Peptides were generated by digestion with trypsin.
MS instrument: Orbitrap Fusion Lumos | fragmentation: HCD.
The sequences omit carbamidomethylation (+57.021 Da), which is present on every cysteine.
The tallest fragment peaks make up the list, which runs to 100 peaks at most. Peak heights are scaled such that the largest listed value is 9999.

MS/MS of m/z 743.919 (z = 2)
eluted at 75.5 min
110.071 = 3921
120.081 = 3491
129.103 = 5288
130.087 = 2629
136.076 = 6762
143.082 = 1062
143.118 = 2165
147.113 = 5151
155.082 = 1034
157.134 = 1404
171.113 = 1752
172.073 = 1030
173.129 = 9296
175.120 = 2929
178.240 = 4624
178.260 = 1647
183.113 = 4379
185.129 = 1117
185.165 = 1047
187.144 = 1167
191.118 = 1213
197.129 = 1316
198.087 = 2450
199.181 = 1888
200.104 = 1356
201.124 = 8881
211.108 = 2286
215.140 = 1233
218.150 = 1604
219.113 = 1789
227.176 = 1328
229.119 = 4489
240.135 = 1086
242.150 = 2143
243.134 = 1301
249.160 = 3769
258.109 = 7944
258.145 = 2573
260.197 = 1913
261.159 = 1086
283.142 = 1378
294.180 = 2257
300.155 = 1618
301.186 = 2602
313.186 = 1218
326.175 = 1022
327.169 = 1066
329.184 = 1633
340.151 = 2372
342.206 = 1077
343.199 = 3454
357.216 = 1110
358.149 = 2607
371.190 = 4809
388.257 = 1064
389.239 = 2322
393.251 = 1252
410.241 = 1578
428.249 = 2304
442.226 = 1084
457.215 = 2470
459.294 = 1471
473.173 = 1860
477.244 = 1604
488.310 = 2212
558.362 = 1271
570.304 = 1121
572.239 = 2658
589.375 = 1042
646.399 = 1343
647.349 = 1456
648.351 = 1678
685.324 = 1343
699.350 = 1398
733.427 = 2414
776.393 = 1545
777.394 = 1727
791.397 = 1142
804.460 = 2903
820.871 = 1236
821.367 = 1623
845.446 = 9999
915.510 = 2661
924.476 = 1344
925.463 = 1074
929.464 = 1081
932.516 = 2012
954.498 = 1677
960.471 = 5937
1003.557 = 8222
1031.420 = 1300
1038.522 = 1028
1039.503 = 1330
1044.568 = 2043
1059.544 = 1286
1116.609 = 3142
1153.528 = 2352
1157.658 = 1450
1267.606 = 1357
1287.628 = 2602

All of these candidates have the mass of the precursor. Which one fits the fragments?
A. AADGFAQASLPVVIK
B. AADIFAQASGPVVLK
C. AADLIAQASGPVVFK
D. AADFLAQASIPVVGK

C, which is AADLIAQASGPVVFK.

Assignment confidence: 0.99
Fragment ions: {"1003.557": "y10", "258.109": "b3", "129.103": "y1-H2O", "147.113": "y1", "371.190": "b4", "120.081": "imm F", "343.199": "a4", "804.460": "y8", "915.510": "y9-NH3", "130.087": "y1-NH3", "733.427": "y7", "294.180": "y2", "932.516": "y9", "300.155": "int ADL", "646.399": "y6", "393.251": "y3", "313.186": "int IAQ", "143.082": "b2", "589.375": "y5"}
Another precursor seems to contribute: SLGNGVDPMEVIEK, charge 2, m/z 744.38; its peaks: b2 201.124, b3 258.145, y3 389.239, y4 488.310, y7 845.446, y8 960.471, y9 1059.544, y12 1287.628